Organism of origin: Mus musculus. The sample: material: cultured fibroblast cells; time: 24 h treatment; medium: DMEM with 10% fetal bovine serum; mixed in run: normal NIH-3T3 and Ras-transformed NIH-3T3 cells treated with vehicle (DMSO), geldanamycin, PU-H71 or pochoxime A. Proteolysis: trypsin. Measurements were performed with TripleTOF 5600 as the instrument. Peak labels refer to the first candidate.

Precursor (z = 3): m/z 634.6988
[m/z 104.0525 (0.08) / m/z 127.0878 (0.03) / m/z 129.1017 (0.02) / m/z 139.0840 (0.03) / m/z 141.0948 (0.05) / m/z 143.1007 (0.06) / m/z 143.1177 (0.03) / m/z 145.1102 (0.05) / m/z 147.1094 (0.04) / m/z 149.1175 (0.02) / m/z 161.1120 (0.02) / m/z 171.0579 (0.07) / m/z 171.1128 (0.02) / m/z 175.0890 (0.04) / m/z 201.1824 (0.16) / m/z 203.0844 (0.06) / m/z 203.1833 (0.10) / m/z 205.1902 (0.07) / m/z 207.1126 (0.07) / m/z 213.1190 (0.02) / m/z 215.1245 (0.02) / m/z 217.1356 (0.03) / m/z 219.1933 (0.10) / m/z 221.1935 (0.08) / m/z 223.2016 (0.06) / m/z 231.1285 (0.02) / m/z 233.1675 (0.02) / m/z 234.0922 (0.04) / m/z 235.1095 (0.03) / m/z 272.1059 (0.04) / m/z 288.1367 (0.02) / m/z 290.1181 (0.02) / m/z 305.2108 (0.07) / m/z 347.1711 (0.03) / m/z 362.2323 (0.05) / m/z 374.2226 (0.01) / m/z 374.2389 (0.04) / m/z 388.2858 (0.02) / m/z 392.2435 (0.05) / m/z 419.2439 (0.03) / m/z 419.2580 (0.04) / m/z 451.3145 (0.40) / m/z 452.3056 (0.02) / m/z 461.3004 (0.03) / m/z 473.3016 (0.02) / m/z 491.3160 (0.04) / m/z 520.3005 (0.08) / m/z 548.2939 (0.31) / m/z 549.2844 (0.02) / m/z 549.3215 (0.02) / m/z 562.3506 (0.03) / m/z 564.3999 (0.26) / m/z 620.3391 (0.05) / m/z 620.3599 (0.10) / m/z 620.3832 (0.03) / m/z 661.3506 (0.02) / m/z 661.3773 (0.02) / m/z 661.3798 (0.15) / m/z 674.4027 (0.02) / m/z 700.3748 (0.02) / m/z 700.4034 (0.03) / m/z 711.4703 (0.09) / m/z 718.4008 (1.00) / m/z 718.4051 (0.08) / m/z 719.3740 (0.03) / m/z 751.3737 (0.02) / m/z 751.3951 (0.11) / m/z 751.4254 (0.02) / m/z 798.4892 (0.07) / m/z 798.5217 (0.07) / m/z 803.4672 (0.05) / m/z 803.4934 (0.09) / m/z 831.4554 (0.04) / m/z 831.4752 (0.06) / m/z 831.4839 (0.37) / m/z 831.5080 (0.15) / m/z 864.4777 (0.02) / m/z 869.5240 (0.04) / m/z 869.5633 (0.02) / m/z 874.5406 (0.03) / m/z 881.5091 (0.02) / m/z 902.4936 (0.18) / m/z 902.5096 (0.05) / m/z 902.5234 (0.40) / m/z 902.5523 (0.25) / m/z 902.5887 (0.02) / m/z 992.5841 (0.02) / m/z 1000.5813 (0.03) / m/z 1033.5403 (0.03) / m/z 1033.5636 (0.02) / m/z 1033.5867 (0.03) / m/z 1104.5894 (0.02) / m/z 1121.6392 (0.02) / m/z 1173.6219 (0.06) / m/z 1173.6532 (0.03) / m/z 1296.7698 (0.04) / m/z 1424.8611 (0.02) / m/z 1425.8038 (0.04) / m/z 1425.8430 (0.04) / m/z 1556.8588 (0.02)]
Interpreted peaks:
b7 902.5234
y1 451.3145
b6 831.4839
b3 548.2939
y2 564.3999
b4 661.3798
a6 803.4934
y3 711.4703
imm M 104.0525
a3 520.3005
b5 718.4051
tag ion 305.2108
y4 798.4892
b10-H2O 1173.6219
b1 362.2323
y5 869.5240
internal MAS-H2O 272.1059
b2 419.2580
y6 1000.5813
b5-H2O 700.4034
b8 1033.5636
internal MAS 290.1181
b9 1104.5894
Potential peptides:
1) [+304.2054]-GGELGLAMASFLK[+304.2054] - 0.99
Modifications: an iTRAQ 8-plex tag on the N-terminus and an iTRAQ 8-plex tag on K13
Calculated monoisotopic mass: 1901.0906 Da
Precursor mass error: -8.4 ppm
Cleavages seen: 12 of 12
Neutral mass: 1901.075 Da
Stretches of unproven order: none